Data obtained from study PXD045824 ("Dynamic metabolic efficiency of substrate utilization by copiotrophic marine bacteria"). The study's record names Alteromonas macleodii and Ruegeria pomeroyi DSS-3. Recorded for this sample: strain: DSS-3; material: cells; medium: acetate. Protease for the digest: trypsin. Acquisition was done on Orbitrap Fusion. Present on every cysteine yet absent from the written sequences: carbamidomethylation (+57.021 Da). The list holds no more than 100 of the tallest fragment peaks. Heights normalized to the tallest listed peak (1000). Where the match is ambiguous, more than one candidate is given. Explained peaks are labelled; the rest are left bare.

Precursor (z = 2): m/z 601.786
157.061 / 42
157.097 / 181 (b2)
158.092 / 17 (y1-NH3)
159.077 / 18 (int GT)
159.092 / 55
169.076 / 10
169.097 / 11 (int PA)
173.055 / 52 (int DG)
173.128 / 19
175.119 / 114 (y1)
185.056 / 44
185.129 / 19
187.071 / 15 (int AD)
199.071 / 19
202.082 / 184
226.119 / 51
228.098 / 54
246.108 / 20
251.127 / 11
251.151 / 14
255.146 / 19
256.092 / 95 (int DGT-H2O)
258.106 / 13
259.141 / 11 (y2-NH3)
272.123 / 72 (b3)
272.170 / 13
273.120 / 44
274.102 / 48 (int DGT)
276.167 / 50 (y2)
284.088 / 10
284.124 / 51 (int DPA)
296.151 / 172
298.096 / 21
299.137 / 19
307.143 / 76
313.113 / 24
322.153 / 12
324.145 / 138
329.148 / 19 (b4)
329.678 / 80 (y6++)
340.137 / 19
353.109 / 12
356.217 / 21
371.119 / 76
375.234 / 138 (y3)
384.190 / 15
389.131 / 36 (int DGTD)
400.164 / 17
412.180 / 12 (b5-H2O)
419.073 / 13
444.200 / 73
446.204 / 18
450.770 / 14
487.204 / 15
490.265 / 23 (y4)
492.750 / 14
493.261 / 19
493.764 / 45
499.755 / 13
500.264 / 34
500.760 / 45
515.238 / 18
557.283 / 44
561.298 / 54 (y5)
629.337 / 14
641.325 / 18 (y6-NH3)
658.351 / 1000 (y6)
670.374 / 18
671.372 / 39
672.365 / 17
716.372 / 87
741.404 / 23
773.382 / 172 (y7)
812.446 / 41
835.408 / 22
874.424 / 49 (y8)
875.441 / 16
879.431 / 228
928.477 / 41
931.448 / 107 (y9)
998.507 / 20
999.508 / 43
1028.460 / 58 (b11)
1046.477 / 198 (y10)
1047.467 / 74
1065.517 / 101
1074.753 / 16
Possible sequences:
1. GVDGTDPADVTR: 99%
Intensity explained: 53%; Observed mass: 1201.557 Da; Residues whose order the peaks leave open: G1-V2
Looks chimeric with: SNADAALLHCK, charge 2, m/z 600.29; its peaks: b2 202.082, b3 273.120, y2 307.143, y3 444.200, y4 557.283, y5 670.374, y6 741.404, y7 812.446, y9 998.507